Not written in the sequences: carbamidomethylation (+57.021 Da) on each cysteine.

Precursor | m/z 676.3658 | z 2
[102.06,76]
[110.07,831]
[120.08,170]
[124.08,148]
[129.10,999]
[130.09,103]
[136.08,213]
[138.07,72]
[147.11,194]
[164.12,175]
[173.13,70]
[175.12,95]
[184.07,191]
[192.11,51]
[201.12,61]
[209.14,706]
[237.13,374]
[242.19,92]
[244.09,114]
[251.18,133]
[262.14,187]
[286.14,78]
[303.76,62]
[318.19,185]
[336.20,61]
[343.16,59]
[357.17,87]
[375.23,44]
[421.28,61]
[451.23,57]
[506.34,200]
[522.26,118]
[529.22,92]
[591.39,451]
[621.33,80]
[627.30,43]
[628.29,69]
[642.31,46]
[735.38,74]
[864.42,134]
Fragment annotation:
102.06  imm E
110.07  imm H
209.14  a2
237.13  b2
242.19  internal LK
244.09  internal NE
262.14  y2
286.14  internal VN[+0.9840]A
318.19  b3-H2O
336.20  b3
343.16  internal VNE
375.23  y3
451.23  b4
522.26  b5
621.33  b6
735.38  b7
864.42  b8
ID: HVVN[+0.9840]AVNEILKD
Match confidence: 0.99
Monoisotopic mass: 1350.7143 Da | Explained intensity: 46% | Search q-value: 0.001 | Organism: Drosophila melanogaster

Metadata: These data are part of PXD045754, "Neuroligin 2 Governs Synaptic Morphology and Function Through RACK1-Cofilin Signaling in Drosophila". Material from Drosophila melanogaster was analysed. Sample details: extract: affinity pull-down. Cleavage enzyme: trypsin. Mass spectrometer Q Exactive, fragmentation HCD.